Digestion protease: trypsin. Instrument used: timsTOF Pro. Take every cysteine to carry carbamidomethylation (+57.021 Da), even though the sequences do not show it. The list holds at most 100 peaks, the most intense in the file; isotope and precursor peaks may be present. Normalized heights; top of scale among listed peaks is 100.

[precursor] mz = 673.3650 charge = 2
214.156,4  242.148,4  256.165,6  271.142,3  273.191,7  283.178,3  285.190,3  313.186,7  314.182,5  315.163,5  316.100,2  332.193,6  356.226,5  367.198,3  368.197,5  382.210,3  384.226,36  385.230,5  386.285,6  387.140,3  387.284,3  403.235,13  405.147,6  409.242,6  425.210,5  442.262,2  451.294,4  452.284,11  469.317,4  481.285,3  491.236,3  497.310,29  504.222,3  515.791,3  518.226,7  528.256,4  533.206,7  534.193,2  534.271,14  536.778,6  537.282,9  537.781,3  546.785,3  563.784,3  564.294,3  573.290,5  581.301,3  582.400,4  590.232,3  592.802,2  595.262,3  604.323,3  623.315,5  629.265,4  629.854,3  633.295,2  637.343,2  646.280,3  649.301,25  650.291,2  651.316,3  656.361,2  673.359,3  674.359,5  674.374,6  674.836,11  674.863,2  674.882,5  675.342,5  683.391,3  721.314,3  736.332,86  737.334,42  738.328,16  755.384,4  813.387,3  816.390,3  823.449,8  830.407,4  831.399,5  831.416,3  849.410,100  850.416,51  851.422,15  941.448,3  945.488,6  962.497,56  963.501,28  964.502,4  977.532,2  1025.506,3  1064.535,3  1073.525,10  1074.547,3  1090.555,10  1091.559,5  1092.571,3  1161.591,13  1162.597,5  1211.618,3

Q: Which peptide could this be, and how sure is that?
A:
#1 LAAQILSDMAQGK: almost certain, 99%

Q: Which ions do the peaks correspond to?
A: 332.193 y3, 403.235 y4, 534.271 y5, 649.301 y6, 736.332 y7, 849.410 y8, 425.210 y8²⁺, 962.497 y9, 1090.555 y10, 1161.591 y11, 581.301 y11²⁺, 256.165 b3, 384.226 b4, 497.310 b5, 314.182 y3-H2O, 315.163 y3-NH3, 831.399 y8-H2O, 1073.525 y10-NH3, 536.778 y10-H2O²⁺, 367.198 b4-NH3, 356.226 a4, 469.317 a5, 673.359 parent²⁺, 214.156 int QI-CO, 242.148 int QI, 271.142 int AAQ, 313.186 int AQI, 405.147 int SDMA, 385.230 b4+i, 737.334 y7+i, 850.416 y8+i, 851.422 y8+2i, 963.501 y9+i, 964.502 y9+2i, 1091.559 y10+i, 1092.571 y10+2i, 1162.597 y11+i

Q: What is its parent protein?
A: Cytoplasmic tRNA 2-thiolation protein 2 (EDS130_LOCUS6594, A0A813VDA7, Adineta ricciae), residues 203 to 215; the same sequence is also encoded elsewhere (other genes: 7).

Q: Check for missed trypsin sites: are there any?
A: None present.

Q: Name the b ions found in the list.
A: b3, b4 and b5.